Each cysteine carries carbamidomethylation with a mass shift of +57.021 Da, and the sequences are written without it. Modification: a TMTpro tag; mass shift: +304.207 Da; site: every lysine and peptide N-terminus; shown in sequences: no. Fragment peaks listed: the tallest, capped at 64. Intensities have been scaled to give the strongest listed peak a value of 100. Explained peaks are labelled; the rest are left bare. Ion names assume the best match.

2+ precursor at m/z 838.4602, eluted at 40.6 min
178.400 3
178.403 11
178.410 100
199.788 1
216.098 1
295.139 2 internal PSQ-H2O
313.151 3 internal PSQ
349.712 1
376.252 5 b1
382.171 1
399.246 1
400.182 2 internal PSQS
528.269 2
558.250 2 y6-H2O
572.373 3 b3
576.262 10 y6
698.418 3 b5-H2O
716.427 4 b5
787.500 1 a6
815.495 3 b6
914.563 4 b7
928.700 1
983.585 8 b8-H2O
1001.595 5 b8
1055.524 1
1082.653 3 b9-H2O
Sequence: APVGSVVSVPSQSSA, very high, 99%
Monoisotopic mass: 1674.9113 Da
Mass error: -3.3 ppm
Intensity explained: 32%
Bond coverage: 7 of 14
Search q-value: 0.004
Taxon: Homo sapiens
Termini: one end was not made by the enzyme
Order not fixed by the main ion series: P2-V3, G4-S5, P10-A15

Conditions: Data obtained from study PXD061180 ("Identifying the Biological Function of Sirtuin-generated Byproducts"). Material from Homo sapiens was analysed. Sample conditions: strain: HCT116; material: cell lysate; extract: soluble fraction after 48-58 °C heat gradient; multiplexed treatments: water control, O-acetyl-ADP-ribose, ADP-ribose, nicotinamide, NAD, AMP (1 mM each). Digested with trypsin. Recorded with HCD fragmentation (instrument: Orbitrap Fusion Lumos).